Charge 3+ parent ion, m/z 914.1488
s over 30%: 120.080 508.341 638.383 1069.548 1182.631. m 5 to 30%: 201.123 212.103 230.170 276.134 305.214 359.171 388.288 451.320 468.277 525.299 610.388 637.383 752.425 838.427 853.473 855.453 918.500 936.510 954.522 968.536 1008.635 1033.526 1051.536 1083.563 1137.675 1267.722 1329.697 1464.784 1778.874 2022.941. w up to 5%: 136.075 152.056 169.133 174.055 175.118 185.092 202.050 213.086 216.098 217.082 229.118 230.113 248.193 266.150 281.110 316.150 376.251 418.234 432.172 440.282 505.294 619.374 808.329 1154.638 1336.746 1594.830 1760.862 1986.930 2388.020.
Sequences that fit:
1) (+304.21)-YGINTTDIFQTVDLW(+31.99)EGK(+304.21) 0.90
PTMs: a TMTpro tag on the N-terminus, dioxidation on W15 and a TMTpro tag on K18 | Chemical formula: C112[13C]14H192N24[15N]4O39 | Share of listed intensity explained: 75% | Protein match: Transgelin-2 (Tagln2, Q9WVA4) | Location: 103-120 | Organism: Mus musculus | Observed mass: 2739.425 Da | Stretches of unproven order: Q10-V12
Peak annotations: 120.080 [imm F]; 136.075 [imm Y]; 201.123 [internal TV]; 212.103 [internal QT-H2O]; 216.098 [internal NT]; 217.082 [internal TD]; 229.118 [internal DI]; 230.113 [internal QT]; 276.134 [internal FQ]; 305.214 [intact tag]; 316.150 [internal TVD]; 432.172 [internal NTTD]; 440.282 [a1]; 451.320 [y1]; 468.277 [b1]; 508.341 [y2]; 525.299 [b2]; 610.388 [a3]; 619.374 [y3-H2O]; 637.383 [y3]; 638.383 [b3]; 752.425 [b4]; 838.427 [y4-NH3]; 853.473 [b5]; 855.453 [y4]; 936.510 [b6-H2O]; 954.522 [b6]; 968.536 [y5]; 1051.536 [b7-H2O]; 1069.548 [b7]; 1083.563 [y6]; 1154.638 [a8]; 1182.631 [b8]; 1329.697 [b9]

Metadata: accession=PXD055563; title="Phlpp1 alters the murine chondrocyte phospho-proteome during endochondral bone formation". The material is from Mus musculus. The sample: material: chondrocytes; extract: phosphopeptide enriched (Fe-NTA); fraction: 09. The digest was prepared with trypsin. Acquisition was done on Orbitrap Fusion Lumos.